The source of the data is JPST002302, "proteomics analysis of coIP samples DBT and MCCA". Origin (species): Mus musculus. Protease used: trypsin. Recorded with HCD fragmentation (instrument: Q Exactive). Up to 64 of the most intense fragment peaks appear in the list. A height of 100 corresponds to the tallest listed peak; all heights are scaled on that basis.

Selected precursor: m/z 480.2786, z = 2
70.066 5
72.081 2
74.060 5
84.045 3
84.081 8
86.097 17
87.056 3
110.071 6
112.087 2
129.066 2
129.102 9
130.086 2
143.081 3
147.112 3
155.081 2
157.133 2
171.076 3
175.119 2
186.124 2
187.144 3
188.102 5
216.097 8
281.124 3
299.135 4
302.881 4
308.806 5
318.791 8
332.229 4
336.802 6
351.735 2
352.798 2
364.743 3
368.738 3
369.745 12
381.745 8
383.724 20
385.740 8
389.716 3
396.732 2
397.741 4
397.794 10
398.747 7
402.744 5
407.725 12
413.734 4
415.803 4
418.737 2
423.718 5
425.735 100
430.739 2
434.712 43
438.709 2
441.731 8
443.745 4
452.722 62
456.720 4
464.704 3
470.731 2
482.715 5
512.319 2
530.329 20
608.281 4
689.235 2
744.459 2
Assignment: NTTIPTK[Carbamidomethyl]K [possible, 40%]
Measured neutral mass: 958.543 Da
Annotation:
* 147.112 = y1
* 332.229 = y2
* 530.329 = y4
* 744.459 = y6
* 216.097 = b2
* 129.102 = y1-H2O
* 130.086 = y1-NH3
* 512.319 = y4-H2O
* 299.135 = b3-H2O
* 87.056 = a1
* 188.102 = a2
* 70.066 = imm P
* 74.060 = imm T
* 84.081 = imm K-NH3
* 86.097 = imm L/I